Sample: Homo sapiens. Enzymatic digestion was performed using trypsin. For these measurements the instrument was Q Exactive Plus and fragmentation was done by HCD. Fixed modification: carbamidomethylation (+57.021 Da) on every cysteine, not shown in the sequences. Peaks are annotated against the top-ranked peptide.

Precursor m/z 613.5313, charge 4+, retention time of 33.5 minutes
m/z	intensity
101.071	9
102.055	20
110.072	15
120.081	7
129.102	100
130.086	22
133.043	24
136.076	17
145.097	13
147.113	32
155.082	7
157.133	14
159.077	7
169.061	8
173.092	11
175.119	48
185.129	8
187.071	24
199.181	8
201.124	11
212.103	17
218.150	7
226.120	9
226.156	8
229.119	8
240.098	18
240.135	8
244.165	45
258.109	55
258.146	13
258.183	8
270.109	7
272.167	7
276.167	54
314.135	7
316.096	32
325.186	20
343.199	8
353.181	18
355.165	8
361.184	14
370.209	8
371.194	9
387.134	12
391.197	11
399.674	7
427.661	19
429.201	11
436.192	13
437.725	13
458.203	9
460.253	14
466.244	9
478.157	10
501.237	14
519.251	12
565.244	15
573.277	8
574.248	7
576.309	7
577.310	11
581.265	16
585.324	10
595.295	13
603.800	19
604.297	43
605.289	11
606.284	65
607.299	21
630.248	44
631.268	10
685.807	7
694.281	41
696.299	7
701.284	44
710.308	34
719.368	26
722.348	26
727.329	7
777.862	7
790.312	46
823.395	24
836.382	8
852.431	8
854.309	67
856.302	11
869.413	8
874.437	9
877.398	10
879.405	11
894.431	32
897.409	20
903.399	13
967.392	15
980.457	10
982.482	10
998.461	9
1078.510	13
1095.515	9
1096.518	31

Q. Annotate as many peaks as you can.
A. [(101.071, "Imm-Q"), (102.055, "Imm-E"), (133.043, "Imm-C(cam)"), (175.119, "y_1"), (258.109, "b_5(2+)"), (276.167, "y_2"), (391.197, "y_3"), (399.674, "b_8(2+)"), (458.203, "b_4"), (501.237, "y_4-H2O"), (519.251, "y_4"), (606.284, "y_5"), (630.248, "b_6"), (685.807, "b_13(2+)"), (701.284, "b_7"), (719.368, "y_6"), (727.329, "y_12(2+)"), (777.862, "y_13(2+)"), (869.413, "a_9"), (879.405, "y_7"), (897.409, "b_9"), (980.457, "y_8"), (998.461, "b_10")]

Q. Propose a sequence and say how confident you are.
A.
* GREDGDAPVTKDETTCISQDTR, 0.99

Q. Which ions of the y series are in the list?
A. y1, y2, y3, y4, y5, y6, y7, y8, y12 and y13.